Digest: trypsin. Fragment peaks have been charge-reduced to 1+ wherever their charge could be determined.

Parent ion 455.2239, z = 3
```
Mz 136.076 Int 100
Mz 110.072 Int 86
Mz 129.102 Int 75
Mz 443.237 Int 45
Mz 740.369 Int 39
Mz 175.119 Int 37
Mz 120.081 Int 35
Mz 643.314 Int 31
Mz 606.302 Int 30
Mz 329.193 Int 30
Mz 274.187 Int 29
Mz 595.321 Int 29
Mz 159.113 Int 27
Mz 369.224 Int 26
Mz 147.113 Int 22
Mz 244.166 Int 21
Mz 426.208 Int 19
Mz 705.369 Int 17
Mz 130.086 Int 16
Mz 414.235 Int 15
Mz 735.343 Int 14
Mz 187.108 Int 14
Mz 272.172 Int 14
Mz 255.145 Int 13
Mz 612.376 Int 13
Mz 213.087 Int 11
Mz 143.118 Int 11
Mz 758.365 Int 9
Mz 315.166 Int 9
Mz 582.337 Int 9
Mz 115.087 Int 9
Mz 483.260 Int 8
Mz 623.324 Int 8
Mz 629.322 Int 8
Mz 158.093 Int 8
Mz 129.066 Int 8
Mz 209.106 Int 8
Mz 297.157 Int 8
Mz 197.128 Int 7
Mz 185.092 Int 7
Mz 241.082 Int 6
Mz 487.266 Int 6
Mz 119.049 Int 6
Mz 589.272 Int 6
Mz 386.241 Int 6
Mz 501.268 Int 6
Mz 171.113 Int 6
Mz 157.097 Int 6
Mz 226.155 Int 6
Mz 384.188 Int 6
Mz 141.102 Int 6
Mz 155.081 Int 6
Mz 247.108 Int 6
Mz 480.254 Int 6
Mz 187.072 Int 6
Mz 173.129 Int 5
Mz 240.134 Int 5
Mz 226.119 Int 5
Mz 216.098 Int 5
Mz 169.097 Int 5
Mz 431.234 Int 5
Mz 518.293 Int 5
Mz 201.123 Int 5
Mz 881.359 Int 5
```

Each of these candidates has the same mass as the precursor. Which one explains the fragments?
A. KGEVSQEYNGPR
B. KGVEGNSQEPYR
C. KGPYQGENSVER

The answer is KGEVSQEYNGPR, option A. Matching b and y ions: 11 for A, 2 for B and 1 for C.

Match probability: 99%
Fragment ions:
y1 175.119
y2 272.172
y3 329.193
y4 443.237
y5 606.302
y6 735.343
b3 315.166
b4 414.235
b5 501.268
b6 629.322
b7 758.365
y1-NH3 158.093
y2-NH3 255.145
y4-NH3 426.208
y5-NH3 589.272
b2-NH3 169.097
b3-H2O 297.157
b5-H2O 483.260
a4 386.241
int. GP 155.081
int. VS-CO 159.113
int. GE 187.072
int. VS 187.108
int. SQ 216.098
immonium Y 136.076